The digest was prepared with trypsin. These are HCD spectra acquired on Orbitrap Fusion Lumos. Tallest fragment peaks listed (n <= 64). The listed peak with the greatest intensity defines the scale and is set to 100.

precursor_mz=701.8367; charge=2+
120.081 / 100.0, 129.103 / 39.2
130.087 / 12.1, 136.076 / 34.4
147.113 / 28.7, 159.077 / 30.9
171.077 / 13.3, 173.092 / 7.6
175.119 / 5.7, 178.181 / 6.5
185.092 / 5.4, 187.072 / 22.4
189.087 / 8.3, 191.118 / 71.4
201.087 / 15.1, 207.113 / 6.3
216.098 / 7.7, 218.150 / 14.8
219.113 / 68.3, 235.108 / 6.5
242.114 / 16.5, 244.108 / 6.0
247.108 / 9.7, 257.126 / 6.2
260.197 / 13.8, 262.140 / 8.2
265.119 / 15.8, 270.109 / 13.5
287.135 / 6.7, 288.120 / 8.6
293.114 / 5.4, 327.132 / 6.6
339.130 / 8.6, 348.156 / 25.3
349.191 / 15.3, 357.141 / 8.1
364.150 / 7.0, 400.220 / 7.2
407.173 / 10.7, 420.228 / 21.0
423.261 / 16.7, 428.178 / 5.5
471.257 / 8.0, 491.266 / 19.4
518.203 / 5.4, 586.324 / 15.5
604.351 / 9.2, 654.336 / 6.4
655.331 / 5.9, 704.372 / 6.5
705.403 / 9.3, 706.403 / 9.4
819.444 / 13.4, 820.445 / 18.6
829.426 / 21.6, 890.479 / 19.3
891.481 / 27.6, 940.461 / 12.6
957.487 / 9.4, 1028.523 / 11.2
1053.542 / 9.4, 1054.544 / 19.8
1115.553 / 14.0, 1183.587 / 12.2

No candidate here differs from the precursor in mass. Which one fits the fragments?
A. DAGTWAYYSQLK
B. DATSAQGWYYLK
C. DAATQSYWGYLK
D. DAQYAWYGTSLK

Answer: B
Matched b and y ions: 3 for A, 10 for B, 5 for C and 3 for D.

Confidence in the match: 0.99
Identified fragments: 147.113 -> y1+ +K, 260.197 -> y2+ +L, 423.261 -> y3+ +Y, 586.324 -> y4+ +Y, 829.426 -> y6+ +GW, 957.487 -> y7+ +Q, 1028.523 -> y8+ +A, 1115.553 -> y9+ +S, 187.072 -> b2+ +DA, 288.120 -> b3+ +T, 129.103 -> y1-H2O+, 130.087 -> y1-NH3+, 940.461 -> y7-NH3+, 270.109 -> b3-H2O+, 357.141 -> b4-H2O+, 428.178 -> b5-H2O+, 159.077 -> a2+, 257.126 -> internal AQG, 287.135 -> internal SAQ, 407.173 -> internal GWY, 136.076 -> imm Y